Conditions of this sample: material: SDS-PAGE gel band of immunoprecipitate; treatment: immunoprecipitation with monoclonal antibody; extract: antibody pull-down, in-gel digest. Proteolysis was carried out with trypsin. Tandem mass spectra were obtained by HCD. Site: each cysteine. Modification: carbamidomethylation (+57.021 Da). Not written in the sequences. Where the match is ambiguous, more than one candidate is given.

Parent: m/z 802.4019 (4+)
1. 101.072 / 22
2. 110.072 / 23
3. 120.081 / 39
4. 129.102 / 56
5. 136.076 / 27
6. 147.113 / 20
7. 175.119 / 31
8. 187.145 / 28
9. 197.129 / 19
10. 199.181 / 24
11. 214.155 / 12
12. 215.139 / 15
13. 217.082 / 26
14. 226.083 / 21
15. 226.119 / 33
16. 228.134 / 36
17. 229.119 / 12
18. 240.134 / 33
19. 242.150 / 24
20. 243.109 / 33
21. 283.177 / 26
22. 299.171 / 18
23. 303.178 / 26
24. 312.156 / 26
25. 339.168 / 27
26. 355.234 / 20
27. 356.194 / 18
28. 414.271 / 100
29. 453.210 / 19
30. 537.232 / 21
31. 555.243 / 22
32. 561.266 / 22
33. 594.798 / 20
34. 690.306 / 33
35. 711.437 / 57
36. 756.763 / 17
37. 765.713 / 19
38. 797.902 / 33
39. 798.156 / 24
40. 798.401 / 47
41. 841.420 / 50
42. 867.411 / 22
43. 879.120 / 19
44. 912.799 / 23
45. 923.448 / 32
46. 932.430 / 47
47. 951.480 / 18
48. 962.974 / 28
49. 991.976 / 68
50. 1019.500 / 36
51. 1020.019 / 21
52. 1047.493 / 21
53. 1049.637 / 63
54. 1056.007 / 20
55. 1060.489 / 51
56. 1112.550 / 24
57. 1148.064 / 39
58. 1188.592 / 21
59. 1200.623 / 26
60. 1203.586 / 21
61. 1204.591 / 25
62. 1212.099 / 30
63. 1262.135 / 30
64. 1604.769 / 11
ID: QNLDTIVQAIQHIEGTQEKQELEEEQR - 99%
Molecular formula: C134H220N40O51
Calculated mass: 3205.5851 Da
Bond coverage: 18 of 26
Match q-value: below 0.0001
Protein: Transcription factor AP-4 (TFAP4, Q01664)
Taxon: Homo sapiens
Stretches of unproven order: Q1-N2, I13-E18, E21-L22
Explained peaks: y16(2+) (991.976), y8 (1060.489), y21(3+) (841.420), prec-NH3(4+) M+1 (798.401), y7 (932.430), y19(2+) (1148.064), int NL (228.134), prec-H2O(4+) (797.902), b2 (243.109), y5 (690.306), y15(2+) (923.448), y1 (175.119), y20(2+) (1212.099), int TI-CO (187.145), b3-NH3 (339.168), int DT (217.082), y2 (303.178), y18(2+) (1112.550), prec-NH3(4+) (798.156), Imm-H (110.072), y23(3+) (912.799), b5-NH3 (555.243), a1 (101.072), y4 (561.266), y20-NH3(2+) (1203.586), b2-NH3 (226.083), y9 (1188.592), y17-NH3(2+) (1047.493), y17(2+) (1056.007), y9(2+) (594.798), y19(3+) (765.713), b4-H2O (453.210), int TI-H2O (197.129), y22(3+) (879.120), b3 (356.194), int VQA (299.171), int TI (215.139), int LD (229.119)
Likely also present: QILLGPNTGLSGGM[Oxidation]PGALPSLPGKI (3+), giving b2 (242.150), b3 (355.234), y4 (414.271), y7 (711.437), y11 (1049.637)